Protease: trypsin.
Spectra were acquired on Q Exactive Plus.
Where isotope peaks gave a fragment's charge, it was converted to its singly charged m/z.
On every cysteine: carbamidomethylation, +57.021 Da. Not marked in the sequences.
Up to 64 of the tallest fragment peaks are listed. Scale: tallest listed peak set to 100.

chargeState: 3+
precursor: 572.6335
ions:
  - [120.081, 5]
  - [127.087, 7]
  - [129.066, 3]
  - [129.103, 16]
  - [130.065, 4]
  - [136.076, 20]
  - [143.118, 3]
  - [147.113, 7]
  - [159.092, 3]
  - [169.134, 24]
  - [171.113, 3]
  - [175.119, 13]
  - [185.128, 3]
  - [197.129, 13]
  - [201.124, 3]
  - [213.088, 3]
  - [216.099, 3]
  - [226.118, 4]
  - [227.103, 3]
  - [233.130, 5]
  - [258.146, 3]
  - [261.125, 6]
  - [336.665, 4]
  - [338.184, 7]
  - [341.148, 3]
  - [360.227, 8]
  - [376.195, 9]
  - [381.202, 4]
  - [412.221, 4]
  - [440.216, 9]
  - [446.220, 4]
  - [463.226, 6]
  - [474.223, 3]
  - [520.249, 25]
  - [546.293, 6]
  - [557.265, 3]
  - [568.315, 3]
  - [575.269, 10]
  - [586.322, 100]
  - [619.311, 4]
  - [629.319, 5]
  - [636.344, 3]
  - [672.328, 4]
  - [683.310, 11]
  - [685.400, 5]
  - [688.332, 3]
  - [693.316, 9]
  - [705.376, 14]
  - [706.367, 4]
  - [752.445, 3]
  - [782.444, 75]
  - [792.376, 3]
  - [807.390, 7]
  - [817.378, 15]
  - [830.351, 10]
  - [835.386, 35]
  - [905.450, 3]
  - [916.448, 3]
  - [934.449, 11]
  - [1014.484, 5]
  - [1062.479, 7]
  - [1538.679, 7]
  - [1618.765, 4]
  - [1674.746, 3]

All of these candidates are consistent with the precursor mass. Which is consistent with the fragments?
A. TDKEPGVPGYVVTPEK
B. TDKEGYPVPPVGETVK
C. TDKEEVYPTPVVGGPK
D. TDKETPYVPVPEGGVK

D, that is, TDKETPYVPVPEGGVK. b and y ions with a match: 2 for A, 2 for B, 2 for C and 10 for D.

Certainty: almost certain, 99%
Labelled peaks:
m/z 129.103: y1-H2O
m/z 136.076: Y immonium
m/z 147.113: y1
m/z 169.134: internal VP-CO
m/z 197.129: internal VP
m/z 227.103: internal PE
m/z 233.130: internal PY-CO
m/z 258.146: internal KE
m/z 261.125: internal PY
m/z 336.665: b6 2+
m/z 341.148: internal PEGG
m/z 360.227: y4
m/z 440.216: internal PEGGV
m/z 474.223: b4
m/z 557.265: b5-H2O
m/z 568.315: y6-H2O
m/z 575.269: b5
m/z 586.322: y6
m/z 672.328: b6
m/z 782.444: y8
m/z 807.390: a7
m/z 817.378: b7-H2O
m/z 835.386: b7
m/z 916.448: b8-H2O
m/z 934.449: b8
m/z 1014.484: b9-NH3